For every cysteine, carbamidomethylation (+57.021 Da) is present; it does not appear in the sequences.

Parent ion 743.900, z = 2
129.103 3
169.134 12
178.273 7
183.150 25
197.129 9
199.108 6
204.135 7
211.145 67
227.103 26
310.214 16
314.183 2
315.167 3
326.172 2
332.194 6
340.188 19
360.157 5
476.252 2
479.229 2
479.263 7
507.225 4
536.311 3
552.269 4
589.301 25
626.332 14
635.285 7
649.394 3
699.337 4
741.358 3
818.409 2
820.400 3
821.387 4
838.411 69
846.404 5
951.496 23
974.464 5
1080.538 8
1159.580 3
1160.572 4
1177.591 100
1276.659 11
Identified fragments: -
Top candidate: no peptide assigned

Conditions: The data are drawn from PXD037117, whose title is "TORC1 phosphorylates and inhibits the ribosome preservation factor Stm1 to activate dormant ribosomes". Species in the dataset: Saccharomyces cerevisiae and Homo sapiens. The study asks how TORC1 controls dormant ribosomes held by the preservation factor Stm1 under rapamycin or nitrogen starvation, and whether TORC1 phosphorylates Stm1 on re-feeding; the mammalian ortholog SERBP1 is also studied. Sample conditions: extract: phosphopeptides (Fe(III)-IMAC enrichment). MS/MS acquired on Orbitrap Fusion Lumos.